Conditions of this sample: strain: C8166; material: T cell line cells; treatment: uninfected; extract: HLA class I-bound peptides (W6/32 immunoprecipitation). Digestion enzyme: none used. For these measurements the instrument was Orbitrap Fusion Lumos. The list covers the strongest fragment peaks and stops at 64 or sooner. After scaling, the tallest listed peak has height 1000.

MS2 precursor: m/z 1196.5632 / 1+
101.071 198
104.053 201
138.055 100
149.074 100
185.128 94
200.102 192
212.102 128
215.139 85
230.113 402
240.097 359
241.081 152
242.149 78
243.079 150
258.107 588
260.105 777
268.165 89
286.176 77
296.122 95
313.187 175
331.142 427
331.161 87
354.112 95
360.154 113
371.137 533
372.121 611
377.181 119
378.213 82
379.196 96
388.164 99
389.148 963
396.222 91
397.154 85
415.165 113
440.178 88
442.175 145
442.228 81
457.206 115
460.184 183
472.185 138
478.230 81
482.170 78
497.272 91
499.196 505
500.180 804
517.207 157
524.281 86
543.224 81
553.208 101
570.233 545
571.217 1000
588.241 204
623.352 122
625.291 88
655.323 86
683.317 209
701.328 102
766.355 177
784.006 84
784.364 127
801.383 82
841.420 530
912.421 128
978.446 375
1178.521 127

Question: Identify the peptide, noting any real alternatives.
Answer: QEMQALTQTF (almost certain)

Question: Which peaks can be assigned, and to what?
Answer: 571.217 = b5-NH3, 389.148 = b3, 258.107 = b2, 570.233 = b5-H2O, 331.142 = int MQA, 230.113 = a2, 683.317 = b6-H2O, 588.241 = b5, 104.053 = imm M, 101.071 = a1, 460.184 = int EMQA, 313.187 = int QAL, 517.207 = b4, 912.421 = b8-H2O, 784.364 = b7-H2O, 377.181 = y3-H2O, 701.328 = b6, 268.165 = int ALT-H2O, 331.161 = int TQT, 478.230 = y4-H2O, 286.176 = int ALT

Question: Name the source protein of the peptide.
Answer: Fasciculation and elongation protein zeta-1 (FEZ1, Q99689), residues 206 to 215.

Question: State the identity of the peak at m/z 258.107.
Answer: The identity of the m/z 258.107 peak is b2: the first 2 residues (QE), charge 1+.

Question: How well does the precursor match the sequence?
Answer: The m/z calculates to 1196.5616, so the error is +1.3 ppm.

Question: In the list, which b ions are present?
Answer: b2, b3, b4, b5 and b6.